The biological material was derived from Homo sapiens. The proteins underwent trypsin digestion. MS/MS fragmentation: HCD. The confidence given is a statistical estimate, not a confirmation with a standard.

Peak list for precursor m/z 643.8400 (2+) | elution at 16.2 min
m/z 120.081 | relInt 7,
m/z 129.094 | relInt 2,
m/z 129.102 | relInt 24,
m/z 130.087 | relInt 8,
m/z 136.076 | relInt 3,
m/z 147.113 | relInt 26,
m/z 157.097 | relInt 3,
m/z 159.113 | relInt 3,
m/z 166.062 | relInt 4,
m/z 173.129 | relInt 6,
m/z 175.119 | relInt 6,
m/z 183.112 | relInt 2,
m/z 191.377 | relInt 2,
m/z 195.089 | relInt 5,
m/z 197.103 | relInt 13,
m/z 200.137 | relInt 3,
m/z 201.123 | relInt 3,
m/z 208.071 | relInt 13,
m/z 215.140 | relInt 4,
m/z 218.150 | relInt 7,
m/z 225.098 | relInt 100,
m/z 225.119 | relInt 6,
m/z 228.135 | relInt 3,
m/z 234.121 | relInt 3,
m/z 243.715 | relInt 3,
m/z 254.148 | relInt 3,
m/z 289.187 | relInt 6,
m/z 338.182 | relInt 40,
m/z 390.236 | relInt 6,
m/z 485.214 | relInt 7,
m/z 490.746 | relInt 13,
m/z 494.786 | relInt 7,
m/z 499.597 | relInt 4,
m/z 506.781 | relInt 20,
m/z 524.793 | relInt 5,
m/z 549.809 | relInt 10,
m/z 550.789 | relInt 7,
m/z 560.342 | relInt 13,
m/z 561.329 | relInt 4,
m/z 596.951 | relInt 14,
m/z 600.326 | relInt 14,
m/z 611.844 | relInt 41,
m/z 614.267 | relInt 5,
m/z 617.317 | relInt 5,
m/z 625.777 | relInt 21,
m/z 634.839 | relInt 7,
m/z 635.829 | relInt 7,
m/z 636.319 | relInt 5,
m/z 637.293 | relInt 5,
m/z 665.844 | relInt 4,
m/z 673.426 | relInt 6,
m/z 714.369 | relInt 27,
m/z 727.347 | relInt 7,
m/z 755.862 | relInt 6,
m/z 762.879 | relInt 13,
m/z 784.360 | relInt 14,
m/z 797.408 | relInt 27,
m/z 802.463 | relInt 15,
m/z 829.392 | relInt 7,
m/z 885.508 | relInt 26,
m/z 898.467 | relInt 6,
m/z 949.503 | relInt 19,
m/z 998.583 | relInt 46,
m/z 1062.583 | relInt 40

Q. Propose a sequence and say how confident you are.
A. SHLM(ox)ELGLTAAK 99%

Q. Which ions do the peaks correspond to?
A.
y1	147.11
y2	218.15
y3	289.19
y4	390.24
y6	560.34
y7	673.43
y8	802.46
y9	949.50
y10	1062.58
y11++	600.33
b2	225.10
b3	338.18
b4	485.21
b5	614.27
b6	727.35
b7	784.36
y1-H2O	129.10
y1-NH3	130.09
y2-H2O	200.14
y2-NH3	201.12
y9-CH4SO	885.51
y10-CH4SO	998.58
b9-H2O++	490.75
a2	197.10
prec-CH4SO++	611.84
prec-H2O++	634.84
int. LT	215.14

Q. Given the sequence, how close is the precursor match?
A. The expected m/z is 643.8423, making the error -3.6 ppm.

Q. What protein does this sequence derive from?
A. Serine/threonine-protein kinase SMG1 (SMG1, Q96Q15), residues 1419 to 1430.